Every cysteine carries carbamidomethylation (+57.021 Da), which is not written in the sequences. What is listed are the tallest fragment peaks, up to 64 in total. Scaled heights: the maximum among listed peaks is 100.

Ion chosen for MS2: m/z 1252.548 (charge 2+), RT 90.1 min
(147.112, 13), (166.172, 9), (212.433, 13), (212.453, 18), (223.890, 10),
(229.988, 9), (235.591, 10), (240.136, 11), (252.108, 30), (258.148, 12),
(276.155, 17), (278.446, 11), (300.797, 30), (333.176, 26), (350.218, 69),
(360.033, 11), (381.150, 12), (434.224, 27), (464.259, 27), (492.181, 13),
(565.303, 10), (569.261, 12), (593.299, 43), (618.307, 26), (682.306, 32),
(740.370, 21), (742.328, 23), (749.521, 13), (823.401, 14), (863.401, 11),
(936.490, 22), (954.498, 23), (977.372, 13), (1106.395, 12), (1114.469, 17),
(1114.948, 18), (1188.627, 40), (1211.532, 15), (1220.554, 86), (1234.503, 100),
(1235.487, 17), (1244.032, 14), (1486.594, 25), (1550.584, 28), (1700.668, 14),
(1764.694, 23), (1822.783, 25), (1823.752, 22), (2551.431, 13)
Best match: VIHNEFTLGEECELETM[Oxidation]TGEK with a sodium ion in place of a proton (+21.982 Da); the site is not settled [0.90]
Protein: Fatty acid-binding protein, liver (Fabp1, P02692); Residues: 58-78
Peak assignments:
(147.112, 13) [y1], (166.172, 9) [?], (212.433, 13) [?], (212.453, 18) [?], (223.890, 10) [?],
(229.988, 9) [?], (235.591, 10) [?], (240.136, 11) [?], (252.108, 30) [internal HN], (258.148, 12) [y2-H2O],
(276.155, 17) [y2], (278.446, 11) [?], (300.797, 30) [?], (333.176, 26) [y3], (350.218, 69) [b3],
(360.033, 11) [?], (381.150, 12) [internal HNE], (434.224, 27) [y4], (464.259, 27) [b4], (492.181, 13) [?],
(565.303, 10) [a5], (569.261, 12) [?], (593.299, 43) [b5], (618.307, 26) [y6-CH4SO], (682.306, 32) [y6],
(740.370, 21) [b6], (742.328, 23) [?], (749.521, 13) [?], (823.401, 14) [b7-H2O], (863.401, 11) [?],
(936.490, 22) [b8-H2O], (954.498, 23) [b8], (977.372, 13) [?], (1106.395, 12) [?], (1114.469, 17) [?],
(1114.948, 18) [?], (1188.627, 40) [?], (1211.532, 15) [?], (1220.554, 86) [?], (1234.503, 100) [?],
(1235.487, 17) [y10], (1244.032, 14) [prec-NH3 2+], (1486.594, 25) [y13-CH4SO], (1550.584, 28) [y13], (1700.668, 14) [?],
(1764.694, 23) [y15], (1822.783, 25) [b15], (1823.752, 22) [?], (2551.431, 13) [?]

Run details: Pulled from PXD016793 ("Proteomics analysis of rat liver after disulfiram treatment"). Sample origin: Rattus norvegicus. Experimental condition: strain: Sprague-Dawley; material: liver; treatment: none (standard diet alone); dose: 0 mg/kg body weight; medium: standard diet; time: 12 weeks. Proteins were proteolysed with trypsin. How were the spectra acquired? On Q Exactive, using HCD.